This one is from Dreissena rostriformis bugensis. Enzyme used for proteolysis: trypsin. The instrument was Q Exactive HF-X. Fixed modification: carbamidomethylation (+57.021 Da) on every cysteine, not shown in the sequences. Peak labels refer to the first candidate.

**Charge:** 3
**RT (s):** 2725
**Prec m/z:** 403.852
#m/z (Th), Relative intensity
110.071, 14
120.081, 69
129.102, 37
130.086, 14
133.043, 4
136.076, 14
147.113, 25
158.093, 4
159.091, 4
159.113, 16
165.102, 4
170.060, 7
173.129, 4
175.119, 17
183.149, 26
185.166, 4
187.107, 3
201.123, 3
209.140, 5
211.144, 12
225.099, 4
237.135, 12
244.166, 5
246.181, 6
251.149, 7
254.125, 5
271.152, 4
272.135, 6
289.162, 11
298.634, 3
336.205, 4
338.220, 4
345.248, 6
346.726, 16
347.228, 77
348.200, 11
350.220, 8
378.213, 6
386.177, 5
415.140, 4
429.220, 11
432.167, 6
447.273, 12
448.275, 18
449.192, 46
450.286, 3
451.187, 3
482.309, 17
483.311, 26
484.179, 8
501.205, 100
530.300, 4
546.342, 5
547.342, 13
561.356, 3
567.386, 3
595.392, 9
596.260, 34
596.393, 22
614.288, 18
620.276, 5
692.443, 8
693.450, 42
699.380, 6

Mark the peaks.
* 175.12 = y1 +R
* 289.16 = y2 +N
* 449.19 = y3 +C
* 225.10 = y3^2
* 596.26 = y4 +F
* 298.63 = y4^2
* 271.15 = b2 +NR
* 386.18 = b3 +D
* 501.21 = b4 +D
* 614.29 = b5 +I
* 158.09 = y1-NH3
* 272.14 = y2-NH3
* 432.17 = y3-NH3
* 254.13 = b2-NH3
* 484.18 = b4-NH3
* 120.08 = F immonium
* 133.04 = C(cam) immonium

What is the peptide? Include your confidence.
NRDDIFCNR
Certainty: 0.99
Alternative assignments: none

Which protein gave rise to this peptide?
Suppressor of G2 allele of SKP1 (DPMN_103865, A0A9D4H8V2, Dreissena polymorpha), residues 34 to 42.